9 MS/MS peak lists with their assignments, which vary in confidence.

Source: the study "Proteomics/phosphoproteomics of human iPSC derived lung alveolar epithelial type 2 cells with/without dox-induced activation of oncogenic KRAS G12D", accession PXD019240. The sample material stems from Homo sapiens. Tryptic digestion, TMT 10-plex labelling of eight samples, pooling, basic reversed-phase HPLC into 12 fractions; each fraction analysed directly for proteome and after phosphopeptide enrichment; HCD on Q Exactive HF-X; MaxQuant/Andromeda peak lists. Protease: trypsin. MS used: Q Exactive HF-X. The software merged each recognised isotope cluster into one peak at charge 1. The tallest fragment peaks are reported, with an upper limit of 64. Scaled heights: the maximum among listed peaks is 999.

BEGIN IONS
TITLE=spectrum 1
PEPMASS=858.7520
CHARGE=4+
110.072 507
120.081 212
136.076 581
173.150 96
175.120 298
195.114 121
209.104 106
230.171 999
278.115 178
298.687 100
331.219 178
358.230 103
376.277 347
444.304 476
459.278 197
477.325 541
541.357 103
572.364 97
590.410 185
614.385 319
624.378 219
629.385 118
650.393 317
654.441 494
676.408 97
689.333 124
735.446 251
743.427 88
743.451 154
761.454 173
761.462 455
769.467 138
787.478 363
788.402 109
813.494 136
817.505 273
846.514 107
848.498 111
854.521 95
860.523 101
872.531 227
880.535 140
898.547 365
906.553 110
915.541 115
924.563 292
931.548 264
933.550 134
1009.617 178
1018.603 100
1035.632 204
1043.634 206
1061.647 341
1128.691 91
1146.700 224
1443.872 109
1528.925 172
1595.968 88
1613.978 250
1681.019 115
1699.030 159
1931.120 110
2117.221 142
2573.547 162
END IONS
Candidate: [+229.1629]-TIPLYNLTGLSVSNGK[+229.1629]DQLVVFHTK[+229.1629]
Assignment confidence: firm
Modified residues: a TMT 6/10/11-plex tag on the N-terminus, a TMT 6/10/11-plex tag on K16 and a TMT 6/10/11-plex tag on K25 | Calculated mass: 3430.9797 Da | Bonds covered: 13 of 24 | From protein: Unconventional myosin-Id (MYO1D, O94832)
Annotated peaks: 110.07: immonium H | 120.08: immonium F | 136.08: immonium Y | 230.17: intact tag | 298.69: y3-H2O²⁺ | 331.22: b1 | 358.23: y7³⁺ | 376.28: y1 | 444.30: b2 | 477.33: y2 | 541.36: b3 | 614.39: y3 | 654.44: b4 | 761.45: y4 | 817.51: b5 | 860.52: y5 | 931.55: b6 | 1931.12: y13

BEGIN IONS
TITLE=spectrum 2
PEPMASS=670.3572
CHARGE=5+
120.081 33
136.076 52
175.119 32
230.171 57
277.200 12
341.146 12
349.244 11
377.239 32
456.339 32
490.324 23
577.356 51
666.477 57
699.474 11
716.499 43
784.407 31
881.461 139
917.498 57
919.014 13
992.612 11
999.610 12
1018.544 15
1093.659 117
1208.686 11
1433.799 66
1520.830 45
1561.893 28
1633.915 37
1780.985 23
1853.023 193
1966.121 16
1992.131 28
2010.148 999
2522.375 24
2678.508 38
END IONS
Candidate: [+229.1629]-EYFGGFGEVESIELPMDNK[+229.1629]TNK[+229.1629]R
Assignment confidence: tentative
Annotated peaks: 120.08: immonium F | 136.08: immonium Y | 175.12: y1 | 230.17: intact tag | 1561.89: y9

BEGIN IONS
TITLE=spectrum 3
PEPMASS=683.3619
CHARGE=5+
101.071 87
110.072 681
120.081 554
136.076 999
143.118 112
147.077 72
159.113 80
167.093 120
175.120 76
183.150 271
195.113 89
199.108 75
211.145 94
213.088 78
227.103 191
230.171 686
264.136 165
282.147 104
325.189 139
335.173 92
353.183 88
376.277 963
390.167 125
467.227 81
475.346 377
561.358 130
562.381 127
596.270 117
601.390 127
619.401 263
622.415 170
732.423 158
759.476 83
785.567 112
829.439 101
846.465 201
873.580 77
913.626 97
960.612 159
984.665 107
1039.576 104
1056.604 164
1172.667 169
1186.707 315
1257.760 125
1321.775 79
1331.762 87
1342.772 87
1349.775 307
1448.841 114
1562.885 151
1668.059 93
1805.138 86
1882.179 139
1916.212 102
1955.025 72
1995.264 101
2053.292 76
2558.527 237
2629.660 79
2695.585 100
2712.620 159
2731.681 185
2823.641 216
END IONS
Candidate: [+42.0106]-STVHEILC[+57.0215]K[+229.1629]LSLEGDHSTPPSAYGSVK[+229.1629]
Assignment confidence: tentative
Annotated peaks: 110.07: immonium H | 136.08: immonium Y | 213.09: b2-H2O | 230.17: intact tag | 264.14: int. PPS-H2O | 282.15: int. PPS | 353.18: int. PPSA | 376.28: y1 | 467.23: b4 | 475.35: y2 | 562.38: y3 | 596.27: b5 | 601.39: y4-H2O | 619.40: y4

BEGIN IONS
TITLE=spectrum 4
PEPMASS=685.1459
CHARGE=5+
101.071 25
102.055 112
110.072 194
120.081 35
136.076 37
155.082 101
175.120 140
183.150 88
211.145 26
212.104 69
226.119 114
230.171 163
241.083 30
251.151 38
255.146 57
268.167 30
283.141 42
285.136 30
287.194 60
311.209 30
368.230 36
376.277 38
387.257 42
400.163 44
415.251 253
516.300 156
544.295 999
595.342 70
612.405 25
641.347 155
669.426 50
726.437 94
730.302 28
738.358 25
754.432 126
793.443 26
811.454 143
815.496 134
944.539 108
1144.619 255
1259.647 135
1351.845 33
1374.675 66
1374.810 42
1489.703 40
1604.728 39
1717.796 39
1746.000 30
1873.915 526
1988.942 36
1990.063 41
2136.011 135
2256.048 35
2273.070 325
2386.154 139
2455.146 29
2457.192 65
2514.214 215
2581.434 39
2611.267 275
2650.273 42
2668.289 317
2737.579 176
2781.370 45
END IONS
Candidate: [+229.1629]-GQEPLGPGALHFDLRDDDDAEEEGPK[+229.1629]R
Assignment confidence: firm
Modified residues: a TMT 6/10/11-plex tag on the N-terminus and a TMT 6/10/11-plex tag on K26 | Calculated mass: 3420.6952 Da | Bonds covered: 21 of 26 | From protein: Ribosome quality control complex subunit TCF25 (TCF25, Q9BQ70)
Annotated peaks: 101.07: immonium Q | 102.06: immonium E | 110.07: immonium H | 120.08: immonium F | 155.08: int. GP | 175.12: y1 | 183.15: int. PL-CO | 211.15: int. PL | 212.10: int. GPG | 226.12: int. PGA | 230.17: intact tag | 251.15: int. LH | 268.17: int. PLG | 283.14: int. GPGA | 285.14: int. HF | 287.19: b1 | 387.26: a2 | 400.16: int. HFD | 415.25: b2 | 516.30: a3 | 544.30: b3 | 612.41: y3-NH3 | 641.35: b4 | 669.43: y4-NH3 | 726.44: a5 | 754.43: b5 | 793.44: b6-H2O | 811.45: b6 | 815.50: y5 | 944.54: y6 | 1144.62: y8 | 1259.65: y9 | 1374.68: y10 | 1489.70: y11 | 1604.73: y12 | 1873.92: y14 | 1988.94: y15 | 2136.01: y16 | 2256.05: y17-NH3 | 2273.07: y17 | 2386.15: y18 | 2457.19: y19 | 2514.21: y20 | 2611.27: y21 | 2650.27: y22-H2O | 2668.29: y22 | 2781.37: y23

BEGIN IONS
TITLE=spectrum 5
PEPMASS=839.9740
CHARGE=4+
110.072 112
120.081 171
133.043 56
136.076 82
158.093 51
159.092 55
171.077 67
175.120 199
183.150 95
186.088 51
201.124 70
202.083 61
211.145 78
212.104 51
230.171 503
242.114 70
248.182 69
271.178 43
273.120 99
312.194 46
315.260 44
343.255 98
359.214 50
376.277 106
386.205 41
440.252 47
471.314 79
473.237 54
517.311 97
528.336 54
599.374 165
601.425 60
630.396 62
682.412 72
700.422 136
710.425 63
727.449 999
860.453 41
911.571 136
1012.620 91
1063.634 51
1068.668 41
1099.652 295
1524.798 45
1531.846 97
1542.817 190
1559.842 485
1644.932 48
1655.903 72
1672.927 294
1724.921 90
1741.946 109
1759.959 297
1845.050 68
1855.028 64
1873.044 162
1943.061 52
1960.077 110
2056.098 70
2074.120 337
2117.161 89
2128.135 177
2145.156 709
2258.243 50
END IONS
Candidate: [+229.1629]-LQGATC[+57.0215]NNNK[+229.1629]LSLSNAISTALPLTQLR
Assignment confidence: firm
Modified residues: a TMT 6/10/11-plex tag on the N-terminus, carbamidomethylation on C6 and a TMT 6/10/11-plex tag on K10 | Calculated mass: 3355.8652 Da | Bonds covered: 20 of 26 | From protein: Cytoplasmic dynein 1 heavy chain 1 (DYNC1H1, Q14204)
Annotated peaks: 133.04: immonium C(cam) | 158.09: y1-NH3 | 175.12: y1 | 183.15: int. LP-CO | 186.09: int. QG | 201.12: int. LS | 202.08: int. SN | 211.15: int. LP | 230.17: intact tag | 271.18: y2-NH3 | 273.12: int. SNA | 312.19: int. PLT | 315.26: a1 | 343.26: b1 | 386.21: int. LSNA | 440.25: int. PLTQ | 471.31: b2 | 517.31: y4 | 528.34: b3 | 599.37: b4 | 630.40: y5 | 682.41: b5-H2O | 700.42: b5 | 710.43: y6-NH3 | 727.45: y6 | 860.45: b6 | 911.57: y8 | 1012.62: y9 | 1099.65: y10 | 1531.85: a10 | 1542.82: b10-NH3 | 1559.84: b10 | 1644.93: a11 | 1655.90: b11-NH3 | 1672.93: b11 | 1741.95: b12-H2O | 1759.96: b12 | 1845.05: a13 | 1855.03: b13-H2O | 1873.04: b13 | 1943.06: b14-NH3 | 1960.08: b14 | 2056.10: b15-H2O | 2074.12: b15 | 2117.16: a16 | 2128.14: b16-NH3 | 2145.16: b16 | 2258.24: b17

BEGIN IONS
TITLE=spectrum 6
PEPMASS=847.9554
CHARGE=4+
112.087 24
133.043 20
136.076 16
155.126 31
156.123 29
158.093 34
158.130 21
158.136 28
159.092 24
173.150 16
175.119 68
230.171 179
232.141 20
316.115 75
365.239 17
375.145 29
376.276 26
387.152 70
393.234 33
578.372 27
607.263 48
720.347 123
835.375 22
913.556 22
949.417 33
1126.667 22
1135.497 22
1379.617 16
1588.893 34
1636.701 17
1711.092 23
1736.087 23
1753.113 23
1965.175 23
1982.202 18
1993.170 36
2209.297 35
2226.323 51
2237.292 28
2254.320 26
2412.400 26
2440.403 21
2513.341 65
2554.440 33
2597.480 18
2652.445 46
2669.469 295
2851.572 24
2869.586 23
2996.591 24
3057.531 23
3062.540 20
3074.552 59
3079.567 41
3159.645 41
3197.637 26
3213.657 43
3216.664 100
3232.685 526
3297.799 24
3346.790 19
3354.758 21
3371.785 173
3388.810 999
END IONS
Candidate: [+229.1629]-YYK[+229.1629]VNLK[+229.1629]RPC[+57.0215]PFWNDISQC[+57.0215]GR
Assignment confidence: firm
Modified residues: a TMT 6/10/11-plex tag on the N-terminus, a TMT 6/10/11-plex tag on K3, a TMT 6/10/11-plex tag on K7, carbamidomethylation on C10 and carbamidomethylation on C19 | Calculated mass: 3387.7941 Da | Bonds covered: 13 of 20 | From protein: ERO1-like protein alpha (ERO1A, Q96HE7)
Annotated peaks: 112.09: immonium R-NH3 | 133.04: immonium C(cam) | 136.08: immonium Y | 158.09: y1-NH3 | 159.09: immonium W | 175.12: y1 | 230.17: intact tag | 232.14: y2 | 365.24: a1 | 375.15: y3-NH3 | 393.23: b1 | 607.26: y5 | 720.35: y6 | 835.38: y7 | 913.56: b3 | 949.42: y8 | 1126.67: b5 | 1135.50: y9 | 1379.62: y11 | 1636.70: y13 | 1736.09: b8-NH3 | 1753.11: b8 | 1993.17: b10-NH3 | 2226.32: a12 | 2237.29: b12-NH3 | 2254.32: b12 | 2412.40: a13 | 2440.40: b13 | 2554.44: b14 | 2652.45: b15-NH3 | 2669.47: b15 | 2851.57: b17-H2O | 2869.59: b17 | 2996.59: y20 | 3388.81: precursor

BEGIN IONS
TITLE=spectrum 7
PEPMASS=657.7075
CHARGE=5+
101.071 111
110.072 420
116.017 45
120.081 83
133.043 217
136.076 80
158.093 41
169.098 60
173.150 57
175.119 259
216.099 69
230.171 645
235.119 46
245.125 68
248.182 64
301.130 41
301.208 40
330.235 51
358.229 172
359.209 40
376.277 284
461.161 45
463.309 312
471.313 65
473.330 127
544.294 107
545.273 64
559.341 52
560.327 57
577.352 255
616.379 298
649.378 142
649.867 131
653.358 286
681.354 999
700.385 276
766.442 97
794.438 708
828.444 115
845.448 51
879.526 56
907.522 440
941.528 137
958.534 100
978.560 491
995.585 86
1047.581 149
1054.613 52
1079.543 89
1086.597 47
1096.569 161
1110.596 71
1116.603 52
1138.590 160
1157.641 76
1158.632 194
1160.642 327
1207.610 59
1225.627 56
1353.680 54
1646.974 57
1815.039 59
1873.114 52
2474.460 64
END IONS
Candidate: [+229.1629]-GAEGHLLAC[+57.0215]SQC[+57.0215]SQC[+57.0215]YHPYC[+57.0215]VNSK[+229.1629]
Assignment confidence: firm
Modified residues: a TMT 6/10/11-plex tag on the N-terminus, carbamidomethylation on C9, carbamidomethylation on C12, carbamidomethylation on C15, carbamidomethylation on C20 and a TMT 6/10/11-plex tag on K24 | Calculated mass: 3283.5037 Da | Bonds covered: 13 of 23 | From protein: Histone-lysine N-methyltransferase 2D (KMT2D, O14686)
Annotated peaks: 101.07: immonium Q | 110.07: immonium H | 133.04: immonium C(cam) | 136.08: immonium Y | 216.10: int. SQ | 230.17: intact tag | 235.12: int. HP | 301.13: int. YH | 330.24: a2 | 358.23: b2 | 376.28: y1 | 461.16: int. C[+57.0215]YH | 463.31: y2 | 544.29: b4 | 559.34: y3-H2O | 560.33: y3-NH3 | 577.35: y3 | 653.36: a5 | 681.35: b5 | 766.44: a6 | 794.44: b6 | 879.53: a7 | 907.52: b7 | 978.56: b8 | 1079.54: y7-NH3 | 1096.57: y7 | 1110.60: a9 | 1138.59: b9 | 1207.61: b10-H2O | 1225.63: b10 | 1353.68: b11

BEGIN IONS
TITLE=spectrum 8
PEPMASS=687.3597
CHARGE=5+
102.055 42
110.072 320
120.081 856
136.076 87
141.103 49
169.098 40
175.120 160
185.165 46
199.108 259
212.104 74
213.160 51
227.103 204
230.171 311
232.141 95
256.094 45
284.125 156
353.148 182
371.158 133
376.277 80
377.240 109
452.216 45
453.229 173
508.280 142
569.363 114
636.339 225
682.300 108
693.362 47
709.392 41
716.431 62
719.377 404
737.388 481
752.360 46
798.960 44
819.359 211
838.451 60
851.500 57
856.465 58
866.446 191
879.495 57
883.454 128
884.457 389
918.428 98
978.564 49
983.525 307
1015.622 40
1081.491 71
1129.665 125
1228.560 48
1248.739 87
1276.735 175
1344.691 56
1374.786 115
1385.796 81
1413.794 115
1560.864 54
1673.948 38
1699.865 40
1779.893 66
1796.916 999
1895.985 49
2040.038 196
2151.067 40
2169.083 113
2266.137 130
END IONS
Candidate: [+229.1629]-FMQTFVLAPEGSVPNK[+229.1629]FYVHNDMFR
Assignment confidence: firm
Modified residues: a TMT 6/10/11-plex tag on the N-terminus and a TMT 6/10/11-plex tag on K16 | Calculated mass: 3431.7565 Da | Bonds covered: 19 of 24 | From protein: Ras GTPase-activating protein-binding protein 2 (G3BP2, Q9UN86)
Annotated peaks: 102.06: immonium E | 110.07: immonium H | 120.08: immonium F | 136.08: immonium Y | 141.10: int. AP-CO | 169.10: int. AP | 175.12: y1 | 185.17: int. VL-CO | 199.11: int. PE-CO | 212.10: int. PN | 213.16: int. VL | 227.10: int. PE | 230.17: intact tag | 284.13: int. PEG | 371.16: int. PEGS | 377.24: b1 | 453.23: y3 | 508.28: b2 | 569.36: int. PNK[+229.1629] | 636.34: b3 | 682.30: y5 | 709.39: a4 | 716.43: int. PNK[+229.1629]F | 719.38: b4-H2O | 737.39: b4 | 819.36: y6 | 856.47: a5 | 866.45: b5-H2O | 879.50: int. PNK[+229.1629]FY | 884.46: b5 | 918.43: y7 | 978.56: int. PNK[+229.1629]FYV | 983.53: b6 | 1081.49: y8 | 1228.56: y9 | 1699.87: y11 | 1779.89: y12-NH3 | 1796.92: y12 | 1895.99: y13 | 2040.04: y15 | 2151.07: y16-H2O | 2169.08: y16 | 2266.14: y17

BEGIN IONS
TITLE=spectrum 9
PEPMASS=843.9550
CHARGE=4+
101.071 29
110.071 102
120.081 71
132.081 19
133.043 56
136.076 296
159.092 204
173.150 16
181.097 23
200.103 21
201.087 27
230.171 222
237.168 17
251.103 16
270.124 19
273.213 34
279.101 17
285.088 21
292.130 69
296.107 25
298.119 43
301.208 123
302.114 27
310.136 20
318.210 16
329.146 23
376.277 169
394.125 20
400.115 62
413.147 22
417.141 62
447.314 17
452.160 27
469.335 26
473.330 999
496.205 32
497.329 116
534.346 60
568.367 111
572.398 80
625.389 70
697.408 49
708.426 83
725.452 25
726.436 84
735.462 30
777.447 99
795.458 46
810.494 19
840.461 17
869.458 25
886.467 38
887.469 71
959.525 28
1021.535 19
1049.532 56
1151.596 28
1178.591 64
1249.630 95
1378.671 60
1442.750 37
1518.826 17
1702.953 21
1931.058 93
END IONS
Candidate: [+229.1629]-EVESLEK[+229.1629]NMAILDPPDADHLYSAK[+229.1629]
Assignment confidence: good
Modified residues: a TMT 6/10/11-plex tag on the N-terminus, a TMT 6/10/11-plex tag on K7 and a TMT 6/10/11-plex tag on K24 | Calculated mass: 3371.7891 Da | Bonds covered: 8 of 23 | From protein: Cell division cycle and apoptosis regulator protein 1 (CCAR1, Q8IX12)
Annotated peaks: 110.07: immonium H | 136.08: immonium Y | 230.17: intact tag | 376.28: y1 | 447.31: y2 | 534.35: y3 | 697.41: y4 | 810.49: y5 | 1442.75: y11 | 1518.83: b9 | 1702.95: b11 | 1931.06: b13